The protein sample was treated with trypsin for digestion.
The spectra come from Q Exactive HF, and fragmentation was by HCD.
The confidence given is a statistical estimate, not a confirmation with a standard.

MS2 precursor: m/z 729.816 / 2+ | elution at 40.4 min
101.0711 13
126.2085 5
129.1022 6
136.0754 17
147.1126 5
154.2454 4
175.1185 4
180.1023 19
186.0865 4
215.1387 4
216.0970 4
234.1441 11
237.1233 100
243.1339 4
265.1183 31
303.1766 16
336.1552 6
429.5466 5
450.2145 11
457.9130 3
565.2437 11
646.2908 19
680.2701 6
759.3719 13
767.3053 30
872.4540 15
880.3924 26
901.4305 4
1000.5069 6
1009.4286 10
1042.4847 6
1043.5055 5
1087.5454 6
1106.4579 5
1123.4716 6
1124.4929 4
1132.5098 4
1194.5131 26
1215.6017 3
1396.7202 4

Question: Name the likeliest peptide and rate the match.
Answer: TYANELSDDTDSK, probability 99%

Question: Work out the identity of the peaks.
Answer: 237.1233 is a2; 265.1183 is b2; 767.3053 is y7; 880.3924 is y8; 1194.5131 is y11; 136.0754 is Y immonium; 450.2145 is y4; 565.2437 is y5; 234.1441 is y2; 336.1552 is b3; 1123.4716 is y10; 129.1022 is y1-H2O; 680.2701 is y6; 1106.4579 is y10-NH3; 147.1126 is y1; 215.1387 is internal-EL-CO; 186.0865 is internal-AN; 243.1339 is internal-EL

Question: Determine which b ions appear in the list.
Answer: b2 and b3.

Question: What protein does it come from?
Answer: Otefin (Ote, P20240), residues 315 to 327.

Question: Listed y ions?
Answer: y1, y2, y4, y5, y6, y7, y8, y10 and y11.

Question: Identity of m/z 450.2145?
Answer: The annotation at m/z 450.2145 is y4, which stands for the last 4 residues (TDSK), charge 1+.